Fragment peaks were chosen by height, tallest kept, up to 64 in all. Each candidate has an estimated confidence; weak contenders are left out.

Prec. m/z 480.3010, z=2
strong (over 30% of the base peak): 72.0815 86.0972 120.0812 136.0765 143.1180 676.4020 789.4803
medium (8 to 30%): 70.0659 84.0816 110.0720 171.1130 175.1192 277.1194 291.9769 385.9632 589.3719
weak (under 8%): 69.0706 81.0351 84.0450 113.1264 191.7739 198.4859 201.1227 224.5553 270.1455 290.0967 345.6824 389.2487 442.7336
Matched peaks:
L/I immonium 86.0972
a2+ 143.1180
V immonium 72.0815
y6+ 676.4020
y7+ 789.4803
b2+ 171.1130
y5+ 589.3719
y1+ 175.1192
internal IS 201.1227
y3+ 389.2487
Peptide call: AVISSLLTR
Confidence: 99%
Mods: none | Chemical formula: C42H78N12O13 | Share of listed intensity explained: 57% | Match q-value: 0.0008 | From protein: Uncharacterized protein (SMACR_05922, A0A8S9A0C2) | Protein positions: 516-524 | Protein's organism: Sordaria macrospora | Observed mass: 958.587 Da

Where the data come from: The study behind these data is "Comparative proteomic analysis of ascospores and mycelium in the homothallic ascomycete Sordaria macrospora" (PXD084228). Organism(s): Sordaria macrospora. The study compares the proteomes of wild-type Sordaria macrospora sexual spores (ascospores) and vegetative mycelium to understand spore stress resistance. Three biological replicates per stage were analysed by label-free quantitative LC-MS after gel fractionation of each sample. Mycelium (liquid SWG, 4 days) or ascospores (solid SWG, 9-12 days) ground in liquid nitrogen, lysed; 12% SDS-PAGE lanes cut into 6 slices, in-gel digestion, C18 STAGE tips; nanoLC C18 on Q Exactive HF, data-dependent top-10 HCD. Experimental condition: genotype: wild type; medium: SWG medium. The digestion used trypsin. Precursors were fragmented using HCD; instrument: Q Exactive HF.